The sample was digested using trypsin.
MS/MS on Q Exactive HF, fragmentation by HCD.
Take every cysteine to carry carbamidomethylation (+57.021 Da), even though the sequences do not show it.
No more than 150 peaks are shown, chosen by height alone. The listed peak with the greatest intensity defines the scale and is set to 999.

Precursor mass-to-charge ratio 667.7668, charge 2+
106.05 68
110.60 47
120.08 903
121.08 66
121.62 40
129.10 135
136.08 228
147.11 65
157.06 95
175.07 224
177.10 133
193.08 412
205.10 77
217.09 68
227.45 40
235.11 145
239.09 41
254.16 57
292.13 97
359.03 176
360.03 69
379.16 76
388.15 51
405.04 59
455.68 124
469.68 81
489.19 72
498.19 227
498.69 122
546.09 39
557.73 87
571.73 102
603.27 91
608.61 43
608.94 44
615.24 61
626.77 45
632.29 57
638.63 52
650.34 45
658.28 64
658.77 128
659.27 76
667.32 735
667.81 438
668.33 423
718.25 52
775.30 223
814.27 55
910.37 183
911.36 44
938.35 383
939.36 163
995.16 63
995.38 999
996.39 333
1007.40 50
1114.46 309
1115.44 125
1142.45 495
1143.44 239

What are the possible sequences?
RPSCCGGYGFSS (99%)

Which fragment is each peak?
- 106.05: y(1)
- 120.08: imm(F)
- 121.08: imm(F) iso1
- 136.08: imm(Y)
- 175.07: y(2)-H2O
- 177.10: int GF-CO
- 193.08: y(2)
- 205.10: int GF
- 217.09: int FS-H2O
- 235.11: int FS
- 254.16: b(2)
- 292.13: int GFS
- 379.16: y(4)-H2O
- 388.15: b(7)++
- 469.68: b(8)++
- 489.19: b(9)-H2O++
- 498.19: b(9)++
- 498.69: b(9)++ iso1
- 571.73: b(10)++
- 615.24: b(11)++
- 658.77: prec-H2O++
- 659.27: prec-H2O++ iso1
- 775.30: b(7)
- 910.37: a(8)
- 938.35: b(8)
- 939.36: b(8) iso1
- 995.38: b(9)
- 996.39: b(9) iso1
- 1142.45: b(10)
- 1143.44: b(10) iso1

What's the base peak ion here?
Peak m/z 995.38 -> b(9): the first 9 residues (RPSCCGGYG), charge 1+.

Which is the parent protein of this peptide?
Keratin-associated protein 16-3 (Krtap16-3, Q8C1I6, Mus musculus), residues 73 to 84; it is shared, with other genes numbering 2.